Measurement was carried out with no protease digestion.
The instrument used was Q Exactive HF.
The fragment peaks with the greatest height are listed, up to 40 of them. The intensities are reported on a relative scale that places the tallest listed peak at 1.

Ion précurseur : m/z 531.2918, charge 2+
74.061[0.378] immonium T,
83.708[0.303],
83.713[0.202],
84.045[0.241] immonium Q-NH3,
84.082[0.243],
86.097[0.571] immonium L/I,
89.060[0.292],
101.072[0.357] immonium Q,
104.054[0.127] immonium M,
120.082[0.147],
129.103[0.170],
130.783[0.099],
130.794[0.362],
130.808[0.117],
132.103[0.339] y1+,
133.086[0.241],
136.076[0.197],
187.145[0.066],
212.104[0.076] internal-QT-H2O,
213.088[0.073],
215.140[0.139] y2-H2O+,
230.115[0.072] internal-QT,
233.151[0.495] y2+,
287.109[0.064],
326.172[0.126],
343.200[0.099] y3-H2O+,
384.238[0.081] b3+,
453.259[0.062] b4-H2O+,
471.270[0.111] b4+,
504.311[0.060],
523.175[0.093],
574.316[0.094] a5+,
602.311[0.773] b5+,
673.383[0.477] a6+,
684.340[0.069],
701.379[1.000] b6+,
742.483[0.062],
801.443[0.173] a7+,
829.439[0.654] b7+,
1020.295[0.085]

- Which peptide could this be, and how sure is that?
  RQVSMVQTL
Posterior probability: 0.99

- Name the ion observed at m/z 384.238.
  That peak, m/z 384.238, is b3+: the first 3 residues (RQV), charge 1+.

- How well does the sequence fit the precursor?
  We calculate m/z 531.2922, so the error is -0.8 ppm.

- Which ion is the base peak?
  For m/z 701.379, the assignment is b6+: the first 6 residues (RQVSMV), charge 1+.

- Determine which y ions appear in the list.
  y1 and y2.